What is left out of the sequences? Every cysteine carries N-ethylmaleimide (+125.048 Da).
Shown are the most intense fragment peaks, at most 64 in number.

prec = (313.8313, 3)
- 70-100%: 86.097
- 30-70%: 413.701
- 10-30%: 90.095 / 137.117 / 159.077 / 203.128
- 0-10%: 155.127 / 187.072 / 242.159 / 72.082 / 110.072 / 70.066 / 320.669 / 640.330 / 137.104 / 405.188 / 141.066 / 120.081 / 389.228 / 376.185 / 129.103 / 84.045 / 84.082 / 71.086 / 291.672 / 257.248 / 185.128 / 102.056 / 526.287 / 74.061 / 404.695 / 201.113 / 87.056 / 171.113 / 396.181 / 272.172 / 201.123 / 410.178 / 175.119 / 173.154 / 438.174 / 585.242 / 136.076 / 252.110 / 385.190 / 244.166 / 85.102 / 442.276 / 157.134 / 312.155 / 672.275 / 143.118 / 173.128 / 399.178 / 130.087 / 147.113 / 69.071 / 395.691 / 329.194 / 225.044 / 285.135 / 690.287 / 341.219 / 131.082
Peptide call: LGENHFSK(+8)
P(correct): 99%
PTMs: a heavy SILAC label on K8
Chemical formula: C35[13C]6H62N10[15N]2O13
Theoretical neutral mass: 938.4701 Da
Error: +2.1 ppm
Share of listed intensity explained: 67%
Backbone bonds with an ion: 7 of 7
Order not shown by the fragments: none
Ion assignments: E-H2O immonium at 84.045 | L/I immonium at 86.097 | N immonium at 87.056 | E immonium at 102.056 | H immonium at 110.072 | F immonium at 120.081 | y1-H2O at 137.117 | a2 at 143.118 | y1 at 155.127 | int(GE-CO) at 159.077 | b2 at 171.113 | int(GE) at 187.072 | y2 at 242.159 | int(NH) at 252.110 | int(HF) at 285.135 | y5-NH3++ at 312.155 | y5++ at 320.669 | y6-H2O++ at 376.185 | y6++ at 385.190 | y3 at 389.228 | int(NHF) at 399.178 | y7-H2O++ at 404.695 | y7-NH3++ at 405.188 | y7++ at 413.701 | int(GENH) at 438.174 | y4 at 526.287 | y5 at 640.330

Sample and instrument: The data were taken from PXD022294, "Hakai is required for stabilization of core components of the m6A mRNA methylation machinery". Source organism: Drosophila melanogaster. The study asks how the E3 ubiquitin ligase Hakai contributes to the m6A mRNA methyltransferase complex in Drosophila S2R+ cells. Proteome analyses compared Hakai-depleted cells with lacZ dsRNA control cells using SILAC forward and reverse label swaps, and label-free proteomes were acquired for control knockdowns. Sample conditions: strain: S2R+; material: cells; silac mix: Hakai knockdown (heavy) vs lacZ control knockdown (light), forward. Peptides were generated by digestion with trypsin. The instrument was Q Exactive Plus, and the fragmentation method was HCD.